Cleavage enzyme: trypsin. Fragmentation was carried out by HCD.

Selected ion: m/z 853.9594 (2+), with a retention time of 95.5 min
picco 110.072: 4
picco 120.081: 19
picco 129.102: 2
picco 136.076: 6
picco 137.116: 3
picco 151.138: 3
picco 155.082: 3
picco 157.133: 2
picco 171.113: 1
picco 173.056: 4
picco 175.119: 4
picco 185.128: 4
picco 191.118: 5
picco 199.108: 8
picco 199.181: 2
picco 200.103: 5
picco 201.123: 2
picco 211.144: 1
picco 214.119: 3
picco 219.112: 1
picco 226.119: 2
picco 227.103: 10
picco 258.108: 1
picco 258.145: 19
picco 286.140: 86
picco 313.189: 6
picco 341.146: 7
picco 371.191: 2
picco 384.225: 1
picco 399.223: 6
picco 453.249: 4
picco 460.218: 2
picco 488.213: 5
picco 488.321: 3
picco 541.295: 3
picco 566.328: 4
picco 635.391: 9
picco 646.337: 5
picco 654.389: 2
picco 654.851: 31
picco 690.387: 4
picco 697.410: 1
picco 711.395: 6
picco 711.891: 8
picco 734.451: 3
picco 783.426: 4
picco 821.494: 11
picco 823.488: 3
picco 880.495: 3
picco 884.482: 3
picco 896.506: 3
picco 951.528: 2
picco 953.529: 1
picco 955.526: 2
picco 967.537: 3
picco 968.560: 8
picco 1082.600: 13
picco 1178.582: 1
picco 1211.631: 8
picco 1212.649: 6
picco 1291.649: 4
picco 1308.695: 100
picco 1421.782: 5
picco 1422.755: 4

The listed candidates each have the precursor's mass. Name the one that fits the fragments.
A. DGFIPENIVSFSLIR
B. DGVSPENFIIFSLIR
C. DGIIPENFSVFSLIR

Result: C, DGIIPENFSVFSLIR.

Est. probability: 0.99
Assigned peaks: {"imm(F)": 120.08, "int GI": 171.11, "b2": 173.06, "y1": 175.12, "int PE-CO": 199.11, "int SL": 201.12, "int IP": 211.14, "int PE": 227.10, "a3": 258.15, "b3": 286.14, "int PEN": 341.15, "b4": 399.22, "int PENF": 488.21, "y4": 488.32, "y5": 635.39, "y11-NH3²⁺": 646.34, "y11²⁺": 654.85, "y12²⁺": 711.40, "y12²⁺ M+1": 711.89, "y6": 734.45, "y7": 821.49, "y8-NH3": 951.53, "y8": 968.56, "y9": 1082.60, "y10": 1211.63, "y11": 1308.70, "y12": 1421.78}